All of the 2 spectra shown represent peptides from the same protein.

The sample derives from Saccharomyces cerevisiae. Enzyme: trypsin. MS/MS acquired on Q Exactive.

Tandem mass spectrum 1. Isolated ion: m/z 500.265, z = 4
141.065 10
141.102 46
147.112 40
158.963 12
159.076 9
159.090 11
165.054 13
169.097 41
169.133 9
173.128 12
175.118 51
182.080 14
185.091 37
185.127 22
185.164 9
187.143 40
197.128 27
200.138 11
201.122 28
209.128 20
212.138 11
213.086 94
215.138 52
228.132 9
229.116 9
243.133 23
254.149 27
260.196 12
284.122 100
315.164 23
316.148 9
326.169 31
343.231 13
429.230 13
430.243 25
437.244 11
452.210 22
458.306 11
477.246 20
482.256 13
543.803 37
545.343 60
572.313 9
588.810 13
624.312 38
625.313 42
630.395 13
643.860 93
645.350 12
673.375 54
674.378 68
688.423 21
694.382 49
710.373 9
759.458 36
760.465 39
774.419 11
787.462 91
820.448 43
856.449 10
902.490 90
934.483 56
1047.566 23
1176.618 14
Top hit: PADPAKELELNFSRPWK
Estimated probability: 0.99
Next best: none
Marked peaks:
141.065 10 none
141.102 46 a2
147.112 40 y1
158.963 12 none
159.076 9 none
159.090 11 imm. W
165.054 13 none
169.097 41 b2
169.133 9 none
173.128 12 none
175.118 51 none
182.080 14 none
185.091 37 none
185.127 22 none
185.164 9 none
187.143 40 none
197.128 27 none
200.138 11 none
201.122 28 none
209.128 20 none
212.138 11 none
213.086 94 none
215.138 52 none
228.132 9 none
229.116 9 none
243.133 23 none
254.149 27 none
260.196 12 none
284.122 100 b3
315.164 23 none
316.148 9 none
326.169 31 none
343.231 13 none
429.230 13 none
430.243 25 y3
437.244 11 none
452.210 22 b5
458.306 11 none
477.246 20 none
482.256 13 none
543.803 37 none
545.343 60 none
572.313 9 y14^3
588.810 13 y9^2
624.312 38 none
625.313 42 none
630.395 13 none
643.860 93 none
645.350 12 y10^2
673.375 54 y5
674.378 68 none
688.423 21 none
694.382 49 none
710.373 9 none
759.458 36 none
760.465 39 none
774.419 11 none
787.462 91 none
820.448 43 y6
856.449 10 none
902.490 90 none
934.483 56 y7
1047.566 23 y8
1176.618 14 y9

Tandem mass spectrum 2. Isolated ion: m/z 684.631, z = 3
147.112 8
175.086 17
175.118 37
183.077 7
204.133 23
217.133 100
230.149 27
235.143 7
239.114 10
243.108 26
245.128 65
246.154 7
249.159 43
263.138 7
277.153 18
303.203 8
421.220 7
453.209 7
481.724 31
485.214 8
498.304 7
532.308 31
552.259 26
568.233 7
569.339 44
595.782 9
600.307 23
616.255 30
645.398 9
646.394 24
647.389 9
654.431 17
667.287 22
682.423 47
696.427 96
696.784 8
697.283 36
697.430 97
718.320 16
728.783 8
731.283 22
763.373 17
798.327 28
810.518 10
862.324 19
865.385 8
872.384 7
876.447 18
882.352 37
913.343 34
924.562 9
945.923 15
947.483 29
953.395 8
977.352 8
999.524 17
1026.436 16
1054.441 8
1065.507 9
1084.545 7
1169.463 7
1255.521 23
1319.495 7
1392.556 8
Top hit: PFITHHNDLDMDMYM(+15.99)R
Estimated probability: 0.90
Next best: PFITHHNDLDMDM(+15.99)YMR (confidence 0.05)
The doubt is over which residue is modified.
Marked peaks under the best match:
147.112 8 none
175.086 17 none
175.118 37 y1
183.077 7 none
204.133 23 none
217.133 100 a2
230.149 27 none
235.143 7 none
239.114 10 none
243.108 26 y3^2
245.128 65 b2
246.154 7 none
249.159 43 none
263.138 7 none
277.153 18 none
303.203 8 none
421.220 7 y3-CH4SO
453.209 7 none
481.724 31 b8^2
485.214 8 y3
498.304 7 none
532.308 31 none
552.259 26 y4-CH4SO
568.233 7 none
569.339 44 none
595.782 9 b10^2
600.307 23 none
616.255 30 y4
645.398 9 none
646.394 24 none
647.389 9 none
654.431 17 none
667.287 22 y5-CH4SO
682.423 47 none
696.427 96 none
696.784 8 y11-CH4SO^2
697.283 36 none
697.430 97 none
718.320 16 none
728.783 8 y11^2
731.283 22 y5
763.373 17 none
798.327 28 y6-CH4SO
810.518 10 none
862.324 19 y6
865.385 8 none
872.384 7 none
876.447 18 none
882.352 37 none
913.343 34 none
924.562 9 none
945.923 15 none
947.483 29 none
953.395 8 none
977.352 8 y7
999.524 17 none
1026.436 16 p^2
1054.441 8 none
1065.507 9 none
1084.545 7 none
1169.463 7 none
1255.521 23 none
1319.495 7 y10
1392.556 8 y11-CH4SO

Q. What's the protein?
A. Lysine--tRNA ligase, cytoplasmic (KRS1, P15180).

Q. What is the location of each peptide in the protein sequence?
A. PFITHHNDLDMDMYMR (285-300), PADPAKELELNFSRPWK (380-396).

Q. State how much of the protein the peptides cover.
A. Covered residues: 33/591 (6%).